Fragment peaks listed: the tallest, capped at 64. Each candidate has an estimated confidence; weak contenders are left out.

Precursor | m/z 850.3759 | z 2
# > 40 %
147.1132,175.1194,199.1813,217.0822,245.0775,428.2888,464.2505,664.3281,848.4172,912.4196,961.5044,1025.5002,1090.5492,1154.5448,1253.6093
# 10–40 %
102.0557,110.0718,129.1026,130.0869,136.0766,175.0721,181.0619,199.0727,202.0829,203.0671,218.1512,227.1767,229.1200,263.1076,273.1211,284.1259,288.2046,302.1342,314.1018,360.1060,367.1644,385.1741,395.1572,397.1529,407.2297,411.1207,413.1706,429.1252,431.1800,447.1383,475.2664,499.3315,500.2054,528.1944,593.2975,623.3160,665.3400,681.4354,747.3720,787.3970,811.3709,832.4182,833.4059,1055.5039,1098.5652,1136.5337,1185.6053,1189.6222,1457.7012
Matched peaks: 102.0557 = imm E, 129.1026 = y1-H2O+, 130.0869 = y1-NH3+, 136.0766 = imm Y, 147.1132 = y1+, 175.0721 = int N(deam)S-CO, 203.0671 = int N(deam)S, 217.0822 = a2+, 229.1200 = int VE, 245.0775 = b2+, 284.1259 = int EGP, 302.1342 = int N(deam)SV, 360.1060 = b3+, 407.2297 = y3+, 429.1252 = b4-H2O+, 431.1800 = int EN(deam)SV, 447.1383 = b4+, 464.2505 = y4+, 528.1944 = b5-H2O+, 593.2975 = y5+, 664.3281 = y6+, 747.3720 = y7-CH4SO+, 811.3709 = y7+, 848.4172 = y8-CH4SO+, 912.4196 = y8+, 961.5044 = y9-CH4SO+, 1025.5002 = y9+, 1090.5492 = y10-CH4SO+, 1136.5337 = y10-H2O+, 1154.5448 = y10+, 1253.6093 = y11+
Likeliest peptide: DEN(deam)SVELTM(ox)AEGPYK (99%)
Chemical formula: C71H110N16O30S; Precursor mass error: +4.6 ppm; Explained intensity: 58%; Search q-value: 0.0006; Order taken from the database: D1-E2, P13-Y14

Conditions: The analysed material came from Homo sapiens. Conditions of this sample: strain: U-2 OS; material: cells. The proteins were cleaved with trypsin. The measurements used Q Exactive HF as the mass spectrometer and HCD for fragmentation.